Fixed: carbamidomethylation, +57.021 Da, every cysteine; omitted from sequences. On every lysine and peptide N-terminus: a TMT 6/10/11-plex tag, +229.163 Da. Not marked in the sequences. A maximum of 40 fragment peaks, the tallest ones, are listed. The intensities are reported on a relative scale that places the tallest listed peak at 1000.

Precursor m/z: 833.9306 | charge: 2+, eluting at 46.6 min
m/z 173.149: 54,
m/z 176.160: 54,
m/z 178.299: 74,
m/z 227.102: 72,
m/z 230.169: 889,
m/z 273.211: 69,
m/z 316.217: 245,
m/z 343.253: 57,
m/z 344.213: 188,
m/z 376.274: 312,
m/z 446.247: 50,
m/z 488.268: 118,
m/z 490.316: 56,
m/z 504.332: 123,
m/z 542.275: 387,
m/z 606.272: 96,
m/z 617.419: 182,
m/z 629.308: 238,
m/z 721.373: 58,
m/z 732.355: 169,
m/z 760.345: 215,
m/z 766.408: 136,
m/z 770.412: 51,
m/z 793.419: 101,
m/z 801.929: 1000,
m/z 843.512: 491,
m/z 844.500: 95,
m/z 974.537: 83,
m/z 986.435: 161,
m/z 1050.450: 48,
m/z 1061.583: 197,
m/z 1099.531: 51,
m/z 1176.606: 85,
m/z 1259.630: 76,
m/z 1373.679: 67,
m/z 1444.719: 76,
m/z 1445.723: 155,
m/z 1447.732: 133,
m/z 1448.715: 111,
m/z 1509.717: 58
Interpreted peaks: y1 = 376.274; y2 = 504.332; y3 = 617.419; y5 = 843.512; y6 = 974.537; y7 = 1061.583; y8 = 1176.606; b1 = 344.213; b3 = 606.272; b7 = 1050.450; b3-CH4SO = 542.275; b4-CH4SO = 629.308; b5-CH4SO = 760.345; b7-CH4SO = 986.435; b8-CH4SO = 1099.531; a1 = 316.217; parent-CH4SO++ = 801.929; cleaved tag = 230.169
Peptide: NM[+15.9949]DSMPELQK [99%]
Modified residues: oxidation on M2
Elemental formula: C64[13C]8H121N15[15N]2O23S2
Explained intensity: 73%
Backbone bonds with an ion: 8 of 9
Precursor neutral mass: 1665.847 Da

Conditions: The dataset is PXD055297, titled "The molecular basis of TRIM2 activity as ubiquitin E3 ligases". The study's record names Homo sapiens and Mus musculus. Sample conditions: method: TMT isobaric labelling, high pH reversed-phase fractionation, nanoLC-MS/MS DDA; fraction: fraction 11. Digestion was done with trypsin. These are HCD spectra.